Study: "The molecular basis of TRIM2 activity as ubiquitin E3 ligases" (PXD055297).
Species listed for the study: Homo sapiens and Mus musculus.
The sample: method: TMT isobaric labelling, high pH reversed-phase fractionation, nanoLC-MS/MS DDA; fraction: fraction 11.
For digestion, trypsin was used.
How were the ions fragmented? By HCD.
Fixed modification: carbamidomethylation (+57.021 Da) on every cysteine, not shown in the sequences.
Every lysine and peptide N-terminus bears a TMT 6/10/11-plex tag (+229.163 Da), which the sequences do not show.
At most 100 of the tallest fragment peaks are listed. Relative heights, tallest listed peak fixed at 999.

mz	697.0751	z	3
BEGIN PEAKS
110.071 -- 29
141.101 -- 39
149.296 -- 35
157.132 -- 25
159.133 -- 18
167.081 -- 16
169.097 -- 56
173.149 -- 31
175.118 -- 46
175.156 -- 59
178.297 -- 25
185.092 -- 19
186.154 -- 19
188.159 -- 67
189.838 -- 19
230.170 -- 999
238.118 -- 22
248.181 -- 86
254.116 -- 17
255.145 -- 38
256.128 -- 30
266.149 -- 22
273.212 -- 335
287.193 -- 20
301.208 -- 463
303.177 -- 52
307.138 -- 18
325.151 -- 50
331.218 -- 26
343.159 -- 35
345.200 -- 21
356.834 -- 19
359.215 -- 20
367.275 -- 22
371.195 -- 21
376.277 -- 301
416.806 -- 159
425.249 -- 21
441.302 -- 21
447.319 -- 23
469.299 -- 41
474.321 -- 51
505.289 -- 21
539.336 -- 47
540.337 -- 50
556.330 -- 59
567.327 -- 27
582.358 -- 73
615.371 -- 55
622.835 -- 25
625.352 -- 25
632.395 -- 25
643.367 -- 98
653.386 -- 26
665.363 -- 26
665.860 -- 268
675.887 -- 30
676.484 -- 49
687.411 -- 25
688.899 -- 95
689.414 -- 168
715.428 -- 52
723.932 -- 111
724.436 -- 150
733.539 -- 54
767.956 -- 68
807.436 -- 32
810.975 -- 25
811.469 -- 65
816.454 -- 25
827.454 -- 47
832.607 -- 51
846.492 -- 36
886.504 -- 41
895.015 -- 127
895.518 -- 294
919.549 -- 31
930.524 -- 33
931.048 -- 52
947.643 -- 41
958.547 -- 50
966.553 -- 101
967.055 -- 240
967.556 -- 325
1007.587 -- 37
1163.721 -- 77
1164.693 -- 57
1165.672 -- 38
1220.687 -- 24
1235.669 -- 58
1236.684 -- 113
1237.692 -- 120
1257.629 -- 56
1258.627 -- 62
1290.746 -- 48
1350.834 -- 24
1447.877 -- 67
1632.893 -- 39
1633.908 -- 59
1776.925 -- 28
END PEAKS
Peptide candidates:
1) APASSPSVSEDVKK 99%
Modified residues: only the fixed ones
Chemical formula: C83[13C]12H160N19[15N]3O29
Calculated monoisotopic mass: 2088.2035 Da
Error: -0.0 ppm
From protein: Solute carrier family 4 (anion exchanger), member 1, adaptor protein (Slc4a1ap, E9PX68)
Position in protein: 35-48
Stretches of unproven order: P6-S7, S9-E10
Fragment annotation: cleaved tag at 230.170, a1 at 273.212, b1 at 301.208, y2++ at 367.275, internal SPSV at 371.195, y1 at 376.277, y3++ at 416.806, a3 at 441.302, b3 at 469.299, y4++ at 474.321, b4 at 556.330, y6++ at 582.358, a5 at 615.371, b5-H2O at 625.352, b5 at 643.367, y9-NH3++ at 715.428, y9++ at 723.932, y9++ iso1 at 724.436, y2 at 733.539, y11++ at 810.975, b7 at 827.454, y3 at 832.607, y12++ at 846.492, y13-NH3++ at 886.504, y13++ at 895.015, y4 at 947.643, y6 at 1163.721, b11 at 1257.629, b11 iso1 at 1258.627